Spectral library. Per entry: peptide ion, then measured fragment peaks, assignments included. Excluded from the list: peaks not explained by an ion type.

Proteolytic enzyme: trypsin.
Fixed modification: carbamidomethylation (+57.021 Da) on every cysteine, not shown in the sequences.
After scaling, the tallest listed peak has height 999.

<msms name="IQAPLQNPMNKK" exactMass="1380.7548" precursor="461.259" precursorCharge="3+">
<x>101.071 129.102 130.086 147.113 225.123 242.149 282.180 313.187 339.201 343.141 393.211 410.240 471.237 520.289 523.327 600.315 617.344 731.380 842.416 859.436 972.531</x>
<i>893 532 125 351 386 999 119 175 618 136 107 155 168 151 113 116 805 388 393 155 119</i>
<assignment>"Q immonium" "y1-H2O" "y1-NH3" "y1" "b2-NH3" "b2" "int(APL)" "b3" "int(PLQ)" "int(NPM)" "b4-NH3" "b4" "int(PMNK)" "y4" "b5" "y5-NH3" "y5" "y6" "y7-NH3" "y7" "y8"</assignment>
</msms>
Probability correct: 99%

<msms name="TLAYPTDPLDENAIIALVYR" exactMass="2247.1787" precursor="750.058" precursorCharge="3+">
<x>175.117 185.129 187.143 215.140 227.176 286.177 296.123 298.213 314.134 321.153 338.178 437.243 449.239 550.336 621.362 639.292 640.287 734.444 743.906 762.356 847.534 900.484 918.587 972.485 1032.608 1087.530 1161.672 1384.634 1401.651 1486.826</x>
<i>84 79 229 382 36 338 76 89 170 99 103 190 43 209 681 73 142 999 43 63 223 83 110 65 53 59 49 62 96 89</i>
<assignment>"y1" "int(LA)" "a2" "b2" "int(II)" "b3" "int(PTD-H2O)" "int(AII)" "int(PTD)" "y2-NH3" "y2" "y3" "b4" "y4" "y5" "int(PTDPLD)" "int(PLDENA)" "y6" "y13^2" "b7" "y7" "y16^2" "y8" "b9" "y9" "b10" "y10" "b13-NH3" "b13" "y13"</assignment>
</msms>
Probability correct: 99%